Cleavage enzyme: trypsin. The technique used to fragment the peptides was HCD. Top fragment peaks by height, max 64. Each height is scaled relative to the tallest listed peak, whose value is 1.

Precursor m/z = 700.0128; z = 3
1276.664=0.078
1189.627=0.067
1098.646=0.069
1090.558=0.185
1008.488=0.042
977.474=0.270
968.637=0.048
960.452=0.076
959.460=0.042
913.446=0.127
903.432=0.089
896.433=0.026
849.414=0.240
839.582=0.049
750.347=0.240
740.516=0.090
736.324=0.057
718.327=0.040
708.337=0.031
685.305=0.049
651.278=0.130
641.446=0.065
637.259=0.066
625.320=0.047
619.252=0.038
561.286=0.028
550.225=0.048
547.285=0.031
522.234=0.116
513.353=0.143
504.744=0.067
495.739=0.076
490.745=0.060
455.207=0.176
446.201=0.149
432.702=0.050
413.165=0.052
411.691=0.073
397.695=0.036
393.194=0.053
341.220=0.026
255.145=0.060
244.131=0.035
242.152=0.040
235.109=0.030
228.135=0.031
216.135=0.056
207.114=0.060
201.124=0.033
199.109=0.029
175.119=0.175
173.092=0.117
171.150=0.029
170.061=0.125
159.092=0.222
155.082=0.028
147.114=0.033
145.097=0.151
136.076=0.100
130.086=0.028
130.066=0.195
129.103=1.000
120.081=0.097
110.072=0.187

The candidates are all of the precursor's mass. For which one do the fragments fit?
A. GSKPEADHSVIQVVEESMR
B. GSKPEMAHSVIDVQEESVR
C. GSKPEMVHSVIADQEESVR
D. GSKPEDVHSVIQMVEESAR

Candidate A, GSKPEADHSVIQVVEESMR.

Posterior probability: 0.99
Fragment assignments:
ion	m/z
Imm-H	110.072
y1	175.119
SK internal	216.135
QV internal	228.135
IQ internal	242.152
b3-H2O	255.145
VIQ internal	341.220
y3	393.194
b8++	411.691
PEAD internal	413.165
b9-H2O++	446.201
b9++	455.207
b10-H2O++	495.739
b10++	504.744
y4	522.234
PEADH internal	550.225
b11++	561.286
b12++	625.320
PEADHS internal	637.259
y5	651.278
y6	750.347
y7	849.414
y16++	913.446
y8-H2O	959.460
y8-NH3	960.452
y8	977.474
b10	1008.488
y9	1090.558
y10	1189.627
y11	1276.664